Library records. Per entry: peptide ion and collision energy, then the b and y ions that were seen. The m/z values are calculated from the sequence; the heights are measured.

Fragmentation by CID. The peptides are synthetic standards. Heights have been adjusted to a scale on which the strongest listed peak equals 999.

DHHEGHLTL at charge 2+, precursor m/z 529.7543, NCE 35
233.150 312 y2
242.150 3 y4 2+
253.093 562 b2
260.101 1 b4 2+
270.661 1 y5 2+
335.182 6 y6 2+
346.234 55 y3
357.141 195 b6 2+
390.152 167 b3
403.711 70 y7 2+
413.683 494 b7 2+
464.207 995 b8 2+
472.241 999 y8 2+
483.293 33 y4
519.195 72 b4
540.314 82 y5
576.216 32 b5
669.357 128 y6
713.275 270 b6
806.416 597 y7
826.359 359 b7
927.407 11 b8
943.474 1 y8

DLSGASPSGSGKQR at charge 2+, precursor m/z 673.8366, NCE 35
229.118 29 b2
303.178 58 y2
316.150 18 b3
360.193 16 y7 2+
373.172 20 b4
408.720 128 y8 2+
431.272 17 y3
444.209 86 b5
452.236 169 y9 2+
487.754 35 y10 2+
488.294 65 y4
516.265 195 y11 2+
531.241 128 b6
559.781 463 y12 2+
575.326 42 y5
628.294 18 b7
632.347 96 y6
715.326 12 b8
719.379 74 y7
772.347 6 b9
816.432 999 y8
859.379 12 b10
903.464 473 y9
916.401 7 b11
974.501 56 y10
1031.523 78 y11
1044.496 7 b12
1118.555 64 y12
1172.554 32 b13
1231.639 1 y13

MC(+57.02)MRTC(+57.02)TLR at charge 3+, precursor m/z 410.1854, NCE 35
175.119 44 y1
195.129 7 y3 2+
275.144 61 y4 2+
288.203 34 y2
290.114 30 b4 2+
292.078 127 b2
325.668 11 y5 2+
389.251 81 y3
403.719 205 y6 2+
420.653 13 b6 2+
423.119 3 b3
469.239 798 y7 2+
471.177 18 b7 2+
549.254 999 y8 2+
549.281 999 y4
579.220 16 b4
650.329 13 y5
680.268 2 b5
937.471 1 y7
941.346 1 b7

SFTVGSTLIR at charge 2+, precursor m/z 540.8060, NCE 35
175.119 49 y1
235.108 180 b2
288.203 138 y2
336.155 185 b3
373.232 8 y7 2+
401.287 89 y3
423.756 234 y8 2+
435.224 222 b4
492.245 100 b5
497.290 16 y9 2+
502.335 102 y4
579.277 30 b6
589.367 190 y5
646.388 999 y6
680.325 33 b7
745.457 333 y7
793.409 66 b8
846.504 686 y8
906.493 101 b9
993.573 1 y9

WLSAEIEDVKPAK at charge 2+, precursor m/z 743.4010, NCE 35
218.150 12 y2
300.171 146 b2
315.203 439 y3
329.200 11 y6 2+
387.203 128 b3
443.298 222 y4
450.263 14 y8 2+
458.240 35 b4
514.785 52 y9 2+
542.366 482 y5
550.303 38 y10 2+
586.303 61 b10 2+
587.282 143 b5
593.819 921 y11 2+
650.361 220 y12 2+
657.393 262 y6
670.348 41 b12 2+
700.366 125 b6
786.436 486 y7
829.409 57 b7
899.520 518 y8
944.436 317 b8
1028.562 323 y9
1043.504 268 b9
1099.599 307 y10
1171.599 115 b10
1186.631 999 y11
1268.652 13 b11
1299.715 43 y12
1339.689 88 b12

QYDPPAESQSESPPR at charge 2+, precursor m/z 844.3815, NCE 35
272.172 6 y2
292.129 18 b2
369.224 171 y3
407.156 76 b3
444.215 1 y8 2+
456.257 121 y4
504.209 5 b4
544.254 1 y10 2+
585.299 32 y5
592.781 29 y11 2+
601.262 5 b5
641.307 999 y12 2+
672.299 95 b6
672.331 95 y6
698.821 145 y13 2+
780.352 9 y14 2+
800.390 38 y7
801.341 66 b7
887.422 253 y8
888.373 66 b8
1016.432 135 b9
1016.464 135 y9
1087.501 26 y10
1103.464 9 b10
1184.554 96 y11
1232.507 54 b11
1281.607 460 y12
1319.539 84 b12
1396.634 102 y13
1416.591 3 b13
1513.644 3 b14
1559.697 1 y14

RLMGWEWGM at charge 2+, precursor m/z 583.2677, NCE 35
207.080 281 y2
229.631 3 b4 2+
270.192 64 b2
322.671 3 b5 2+
387.192 8 b6 2+
393.159 526 y3
401.233 145 b3
458.254 63 b4
480.231 134 b7 2+
508.742 474 b8 2+
522.202 466 y4
644.334 842 b5
708.281 38 y5
765.302 100 y6
773.376 961 b6
896.343 100 y7
959.456 999 b7
1016.477 395 b8

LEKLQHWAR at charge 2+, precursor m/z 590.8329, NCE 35
175.119 23 y1
243.134 31 b2
246.156 47 y2
285.151 5 y4 2+
349.180 2 y5 2+
371.229 57 b3
375.219 9 b6 2+
405.722 29 y6 2+
432.235 197 y3
468.259 20 b7 2+
469.770 999 y7 2+
484.313 215 b4
503.777 15 b8 2+
534.291 163 y8 2+
569.294 443 y4
612.372 73 b5
697.353 522 y5
749.430 122 b6
810.437 507 y6
935.510 64 b7
938.532 138 y7
1006.547 72 b8
1067.574 7 y8

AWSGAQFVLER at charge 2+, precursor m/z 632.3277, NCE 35
258.124 239 b2
304.162 92 y2
332.195 2 y5 2+
345.156 60 b3
396.224 31 y6 2+
402.177 31 b4
417.246 296 y3
431.743 7 y7 2+
460.253 5 y8 2+
473.214 99 b5
503.769 107 y9 2+
516.314 151 y4
596.809 82 y10 2+
601.273 155 b6
663.382 269 y5
748.341 72 b7
791.441 320 y6
847.410 167 b8
862.478 103 y7
919.500 285 y8
960.494 86 b9
1006.532 999 y9
1089.536 61 b10

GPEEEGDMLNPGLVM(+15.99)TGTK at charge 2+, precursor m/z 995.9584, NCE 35
284.124 1 b3
305.182 11 y3
406.230 34 y4
413.167 22 b4
460.250 2 y9 2+
517.271 4 y10 2+
542.209 41 b5
553.265 72 y5
573.813 5 y11 2+
599.231 25 b6
639.333 25 y12 2+
652.333 102 y6
714.258 94 b7
725.357 8 y14 2+
765.417 28 y7
822.439 48 y8
845.298 70 b8
854.400 33 y16 2+
918.921 30 y17 2+
919.492 999 y9
958.382 193 b9
967.448 17 y18 2+
1033.535 393 y10
1072.425 270 b10
1146.619 192 y11
1169.478 12 b11
1226.499 20 b12
1277.659 209 y12
1339.583 88 b13
1392.686 121 y13
1438.652 91 b14
1449.708 220 y14
1578.750 81 y15
1585.687 47 b15
1686.735 22 b16
1707.793 17 y16
1743.756 9 b17
1836.835 7 y17
1844.804 18 b18

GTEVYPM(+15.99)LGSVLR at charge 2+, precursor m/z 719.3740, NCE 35
288.119 49 b3
288.203 49 y2
387.187 111 b4
387.271 111 y3
396.226 13 y7 2+
444.752 65 y8 2+
474.303 36 y4
526.284 83 y9 2+
531.325 61 y5
550.251 215 b5
575.818 48 y10 2+
640.339 522 y11 2+
644.409 41 y6
647.304 12 b6
690.863 19 y12 2+
791.444 34 y7
794.339 18 b7
888.497 999 y8
907.423 52 b8
964.444 34 b9
1051.476 405 b10
1051.560 405 y9
1150.545 85 b11
1150.629 85 y10
1263.629 27 b12
1279.672 5 y11
1380.719 1 y12